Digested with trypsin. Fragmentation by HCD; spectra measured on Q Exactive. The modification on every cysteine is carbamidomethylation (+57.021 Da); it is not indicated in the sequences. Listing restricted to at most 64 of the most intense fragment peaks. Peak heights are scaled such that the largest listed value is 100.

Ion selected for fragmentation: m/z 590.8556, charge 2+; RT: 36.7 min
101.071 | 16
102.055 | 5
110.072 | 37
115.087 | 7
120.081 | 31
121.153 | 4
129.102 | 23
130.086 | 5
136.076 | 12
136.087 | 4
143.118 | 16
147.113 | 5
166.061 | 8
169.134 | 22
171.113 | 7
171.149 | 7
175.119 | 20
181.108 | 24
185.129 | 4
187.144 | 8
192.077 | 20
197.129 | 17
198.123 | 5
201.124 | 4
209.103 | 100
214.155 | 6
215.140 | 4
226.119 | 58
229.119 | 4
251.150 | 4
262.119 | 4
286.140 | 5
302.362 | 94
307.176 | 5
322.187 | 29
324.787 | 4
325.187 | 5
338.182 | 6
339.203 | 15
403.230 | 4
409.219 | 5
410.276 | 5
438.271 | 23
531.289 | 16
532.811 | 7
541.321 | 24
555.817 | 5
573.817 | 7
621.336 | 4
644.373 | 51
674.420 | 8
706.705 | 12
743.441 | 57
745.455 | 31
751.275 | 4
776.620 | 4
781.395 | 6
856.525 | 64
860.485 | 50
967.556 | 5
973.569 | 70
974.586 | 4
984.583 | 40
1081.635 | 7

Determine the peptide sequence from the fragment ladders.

The precursor's neutral mass is 1179.697 Da, given m/z 590.8556 and charge 2+.

With water plus a proton (19.018) as the starting point, the y ladder from the C-terminus reads:
y1 175.119: +156.101 = R
y3 403.230: +228.111 = tentatively D + L/I, or E + V, or M + P, order unknown
y4 531.289: +128.059 = Q
y5 644.373: +113.084 = L/I
y6 743.441: +99.068 = V
y7 856.525: +113.084 = L/I
y8 984.583: +128.058 = Q
y9 1081.635: +97.052 = P
Whole peptide (MH+) minus the last y ion: 99.07 = V

b series, reading in from the N-terminus, initial value a proton (1.007):
b2 197.129: +196.122 = tentatively P + V, order unknown
b3 325.187: +128.058 = Q
b4 438.271: +113.084 = L/I

Partial sequence: VPQLVLQ(228.111 Da)R. Leu and Ile weigh the same, so both are written L.

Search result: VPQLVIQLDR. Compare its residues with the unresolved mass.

228.111: LD, 228.111 by calculation
Total: 1179.698 Da calculated, 1179.697 Da from the precursor.

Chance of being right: 0.99
Peak annotations: 101.071: imm. Q | 169.134: a2 | 175.119: y1 | 197.129: b2 | 307.176: b3-H2O | 325.187: b3 | 339.203: PQL internal | 403.230: y3 | 410.276: a4 | 438.271: b4 | 531.289: y4 | 532.811: y9-NH3 2+ | 541.321: y9 2+ | 644.373: y5 | 743.441: y6 | 856.525: y7 | 967.556: y8-NH3 | 984.583: y8 | 1081.635: y9